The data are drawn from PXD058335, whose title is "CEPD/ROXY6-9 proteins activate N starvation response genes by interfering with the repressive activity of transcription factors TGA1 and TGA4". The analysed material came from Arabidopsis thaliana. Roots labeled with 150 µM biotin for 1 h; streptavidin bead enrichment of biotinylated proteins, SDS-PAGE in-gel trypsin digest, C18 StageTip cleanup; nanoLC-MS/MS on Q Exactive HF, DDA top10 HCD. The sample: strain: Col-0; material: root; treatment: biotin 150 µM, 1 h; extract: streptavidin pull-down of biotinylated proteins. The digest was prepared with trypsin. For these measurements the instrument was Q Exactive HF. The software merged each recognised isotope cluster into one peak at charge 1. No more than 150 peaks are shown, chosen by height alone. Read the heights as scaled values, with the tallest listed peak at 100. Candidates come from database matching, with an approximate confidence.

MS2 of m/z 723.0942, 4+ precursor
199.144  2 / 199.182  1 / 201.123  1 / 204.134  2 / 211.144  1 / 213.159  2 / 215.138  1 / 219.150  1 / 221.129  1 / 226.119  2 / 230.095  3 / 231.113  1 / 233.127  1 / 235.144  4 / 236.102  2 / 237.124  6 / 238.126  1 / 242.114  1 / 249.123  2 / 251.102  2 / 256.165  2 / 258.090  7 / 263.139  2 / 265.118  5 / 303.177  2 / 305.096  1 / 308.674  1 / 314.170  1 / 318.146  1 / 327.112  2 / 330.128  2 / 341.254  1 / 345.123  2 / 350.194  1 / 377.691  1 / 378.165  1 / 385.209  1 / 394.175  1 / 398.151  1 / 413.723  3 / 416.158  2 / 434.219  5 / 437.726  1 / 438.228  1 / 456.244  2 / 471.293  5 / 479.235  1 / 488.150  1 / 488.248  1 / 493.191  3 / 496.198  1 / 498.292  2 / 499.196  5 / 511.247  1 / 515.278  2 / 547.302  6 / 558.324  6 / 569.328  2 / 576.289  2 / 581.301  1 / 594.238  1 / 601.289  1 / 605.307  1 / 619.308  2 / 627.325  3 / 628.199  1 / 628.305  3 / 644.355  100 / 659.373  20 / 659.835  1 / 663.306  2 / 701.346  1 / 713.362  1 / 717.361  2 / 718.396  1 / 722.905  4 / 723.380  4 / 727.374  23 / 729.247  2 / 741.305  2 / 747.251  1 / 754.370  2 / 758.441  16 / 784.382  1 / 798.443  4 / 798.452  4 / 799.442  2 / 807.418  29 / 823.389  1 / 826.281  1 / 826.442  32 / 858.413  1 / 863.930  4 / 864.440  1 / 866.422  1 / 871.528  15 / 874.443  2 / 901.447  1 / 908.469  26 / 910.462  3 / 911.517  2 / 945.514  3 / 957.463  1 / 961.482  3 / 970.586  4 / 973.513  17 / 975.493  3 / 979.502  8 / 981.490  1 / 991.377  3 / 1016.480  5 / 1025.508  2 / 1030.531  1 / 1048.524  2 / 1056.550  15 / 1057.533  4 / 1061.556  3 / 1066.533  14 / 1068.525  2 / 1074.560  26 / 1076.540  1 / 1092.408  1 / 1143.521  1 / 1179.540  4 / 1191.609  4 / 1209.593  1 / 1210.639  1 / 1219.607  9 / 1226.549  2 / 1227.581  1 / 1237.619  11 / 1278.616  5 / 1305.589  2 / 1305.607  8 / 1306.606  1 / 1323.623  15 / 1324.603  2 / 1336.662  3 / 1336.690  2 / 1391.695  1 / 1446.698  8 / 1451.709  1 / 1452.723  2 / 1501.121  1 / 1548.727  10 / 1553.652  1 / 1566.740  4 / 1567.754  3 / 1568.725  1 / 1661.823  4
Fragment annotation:
m/z 303.18: y2
m/z 434.22: y3
m/z 547.30: y4
m/z 644.36: y5
m/z 807.42: y6
m/z 908.47: y7
m/z 979.50: y8
m/z 1066.53: y9
m/z 1323.62: y11
m/z 199.14: b2
m/z 314.17: b3
m/z 727.37: b6
m/z 826.44: b7
m/z 413.72: b7(2+)
m/z 973.51: b8
m/z 1074.56: b9
m/z 1237.62: b10
m/z 619.31: b10(2+)
m/z 1336.69: b11
m/z 1451.71: b12
m/z 1566.74: b13
m/z 627.33: y5-17
m/z 961.48: y8-18
m/z 1048.52: y9-18
m/z 1305.61: y11-18
m/z 581.30: b5-18
m/z 1056.55: b9-18
m/z 1057.53: b9-17
m/z 1219.61: b10-18
m/z 717.36: b12-18(2+)
m/z 1548.73: b13-18
m/z 823.39: b14-18(2+)
m/z 798.44: a7
m/z 945.51: a8
m/z 211.14: PL internal
m/z 221.13: FT-28 internal
m/z 230.10: PC(+57.02)-28 internal
m/z 231.11: FT-18 internal
m/z 235.14: YV-28 internal
m/z 237.12: TY-28 internal
m/z 249.12: FT internal
m/z 258.09: PC(+57.02) internal
m/z 263.14: YV internal
m/z 265.12: TY internal
m/z 327.11: PC(+57.02)S-18 internal
m/z 330.13: VDD internal
m/z 345.12: PC(+57.02)S internal
m/z 378.17: YVD internal
m/z 416.16: PC(+57.02)SA internal
m/z 493.19: YVDD internal
m/z 238.13: TY-28 internal 13C
m/z 799.44: a7 13C
m/z 1306.61: y11-18 13C
m/z 1567.75: b13 13C
ID: VVDREQVFTYVDDPC(+57.02)SATYPLMQR
Estimated probability: 0.99
PTMs: carbamidomethylation on C15
Elemental formula: C126H193N33O41S2
Calculated mass: 2888.3473 Da
Precursor mass error: +0.1 ppm
Share of listed intensity explained: 67%
Cleavages seen: 18 of 23